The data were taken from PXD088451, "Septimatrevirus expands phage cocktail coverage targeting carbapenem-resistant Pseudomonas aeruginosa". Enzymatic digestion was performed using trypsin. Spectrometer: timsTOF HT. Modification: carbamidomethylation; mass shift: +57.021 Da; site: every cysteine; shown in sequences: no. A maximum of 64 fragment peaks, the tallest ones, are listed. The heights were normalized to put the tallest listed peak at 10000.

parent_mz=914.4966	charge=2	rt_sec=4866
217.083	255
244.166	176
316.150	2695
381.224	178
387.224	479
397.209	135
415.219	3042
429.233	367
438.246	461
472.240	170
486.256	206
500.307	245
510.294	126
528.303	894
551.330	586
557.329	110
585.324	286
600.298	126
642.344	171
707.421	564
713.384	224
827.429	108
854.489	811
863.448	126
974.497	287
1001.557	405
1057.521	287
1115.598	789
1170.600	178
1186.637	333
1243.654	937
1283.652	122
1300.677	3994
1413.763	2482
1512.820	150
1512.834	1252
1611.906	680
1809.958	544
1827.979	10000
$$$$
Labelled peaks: y2+ at 244.166, y3+ at 381.224, y4+ at 438.246, y5+ at 551.330, y7+ at 707.421, y8+ at 854.489, y9+ at 1001.557, y10+ at 1115.598, y11+ at 1186.637, y12+ at 1243.654, y13+ at 1300.677, y14+ at 1413.763, y15+ at 1512.834, y16+ at 1611.906, b2+ at 217.083, b3+ at 316.150, b4+ at 415.219, b5+ at 528.303, b6+ at 585.324, b7+ at 642.344, b8+ at 713.384, b9+ at 827.429, b10+ at 974.497, y13-NH3+ at 1283.652, b4-H2O+ at 397.209, b5-H2O+ at 510.294, a4+ at 387.224, a5+ at 500.307, a6+ at 557.329, p+ at 1827.979
Peptide: SEVVIGGANFFGVLGHPK
Conf.: 99%
Modified residues: none; Formula: C85H130N22O23; Theoretical neutral mass: 1826.9679 Da; Matched intensity: 94%; Source protein: Virion protein (A0A6M4B7P5); Residues the ladder does not order: S1-E2, G12-V13, P17-K18